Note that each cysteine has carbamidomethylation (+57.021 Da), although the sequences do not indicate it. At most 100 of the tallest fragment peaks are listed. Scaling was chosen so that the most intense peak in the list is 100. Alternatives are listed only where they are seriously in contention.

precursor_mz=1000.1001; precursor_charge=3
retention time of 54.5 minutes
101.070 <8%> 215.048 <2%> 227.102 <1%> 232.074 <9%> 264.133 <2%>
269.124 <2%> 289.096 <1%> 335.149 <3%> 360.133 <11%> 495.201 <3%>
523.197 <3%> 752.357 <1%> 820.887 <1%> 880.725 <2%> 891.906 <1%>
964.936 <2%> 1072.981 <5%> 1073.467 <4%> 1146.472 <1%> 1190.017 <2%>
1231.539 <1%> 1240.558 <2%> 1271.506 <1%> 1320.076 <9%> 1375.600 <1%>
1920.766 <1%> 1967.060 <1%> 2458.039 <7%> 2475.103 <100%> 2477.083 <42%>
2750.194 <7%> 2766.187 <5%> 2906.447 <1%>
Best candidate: ACQYPSFSECQHEELNTSRPIECR - 0.90
Modified residues: only the fixed ones | Theoretical neutral mass: 2997.2804 Da | Error: -0.6 ppm | Bonds covered: 9 of 23 | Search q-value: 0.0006
Identified fragments: 101.07 imm. Q, 232.07 b2, 335.15 y2, 360.13 b3, 495.20 a4, 523.20 b4, 752.36 y12²⁺, 820.89 y13²⁺, 964.94 y15²⁺, 1072.98 y17²⁺, 1190.02 y19²⁺, 1320.08 y21²⁺, 1375.60 y22-NH3²⁺, 2458.04 y20-H2O, 2750.19 y22-NH3

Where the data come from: Organism(s): Drosophila melanogaster. Sample details: strain: w1118; material: sperm from seminal vesicles; time: 7 days old; medium: cornmeal medium. Enzymatic digestion was performed using trypsin. What were the spectra measured on? Q Exactive.